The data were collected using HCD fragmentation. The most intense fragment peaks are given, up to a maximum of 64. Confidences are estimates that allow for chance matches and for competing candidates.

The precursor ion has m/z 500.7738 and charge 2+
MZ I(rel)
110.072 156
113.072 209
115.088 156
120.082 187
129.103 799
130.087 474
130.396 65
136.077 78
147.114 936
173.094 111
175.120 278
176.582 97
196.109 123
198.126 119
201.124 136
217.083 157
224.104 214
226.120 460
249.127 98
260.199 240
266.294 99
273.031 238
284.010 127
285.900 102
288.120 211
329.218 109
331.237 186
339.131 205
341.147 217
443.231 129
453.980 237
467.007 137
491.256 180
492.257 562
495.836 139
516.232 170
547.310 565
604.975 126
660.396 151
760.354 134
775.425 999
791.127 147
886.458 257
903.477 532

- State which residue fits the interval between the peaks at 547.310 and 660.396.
  The residue mass of leucine or isoleucine (L/I) is 113.084, which matches the gap of 113.086.

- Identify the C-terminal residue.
  K = lysine.

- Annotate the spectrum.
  {"147.11": "y1", "260.20": "y2", "331.24": "y3", "547.31": "y5", "660.40": "y6", "775.43": "y7", "903.48": "y8", "226.12": "b2", "341.15": "b3", "129.10": "y1-H2O", "130.09": "y1-NH3", "886.46": "y8-NH3", "198.13": "a2", "492.26": "p-NH3^2", "201.12": "int LS", "217.08": "int SE", "288.12": "int SEA"}

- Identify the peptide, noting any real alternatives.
  1. PQDLSEALK: 0.99

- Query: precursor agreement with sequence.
  The mass error is +9.4 ppm, as the calculated m/z is 500.7691.